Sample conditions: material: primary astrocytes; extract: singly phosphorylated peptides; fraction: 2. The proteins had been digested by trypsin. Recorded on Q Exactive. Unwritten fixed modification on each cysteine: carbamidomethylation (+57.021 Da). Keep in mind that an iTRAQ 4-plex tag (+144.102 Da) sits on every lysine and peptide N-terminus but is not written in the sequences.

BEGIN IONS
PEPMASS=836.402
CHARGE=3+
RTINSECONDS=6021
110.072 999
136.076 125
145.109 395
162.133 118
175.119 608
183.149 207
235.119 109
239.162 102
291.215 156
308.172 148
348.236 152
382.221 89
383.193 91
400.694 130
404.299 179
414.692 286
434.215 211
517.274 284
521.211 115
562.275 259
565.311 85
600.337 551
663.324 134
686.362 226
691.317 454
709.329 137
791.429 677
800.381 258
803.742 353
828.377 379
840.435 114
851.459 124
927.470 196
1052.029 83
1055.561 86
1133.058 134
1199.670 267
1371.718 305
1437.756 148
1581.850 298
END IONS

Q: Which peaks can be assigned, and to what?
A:
y1	175.12
y4	565.31
y6	840.44
y7	927.47
y8	1199.67
y8^2+	600.34
y10	1371.72
y10^2+	686.36
y12	1581.85
y12^2+	791.43
b1	308.17
b3-H3PO4	434.22
b4-H3PO4	562.28
b5-H3PO4	691.32
b6-H3PO4	828.38
b6-H3PO4^2+	414.69
prec-H3PO4^3+	803.74
HP internal	235.12
PIGD internal	383.19
imm H	110.07
imm Y	136.08
intact tag	145.11

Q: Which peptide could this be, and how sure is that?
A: YGS[+79.9663]QEHPIGDKSFQNYIR
Probability correct: 99%
Other candidates: none in contention

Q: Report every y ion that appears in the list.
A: y1, y4, y6, y7, y8, y10 and y12.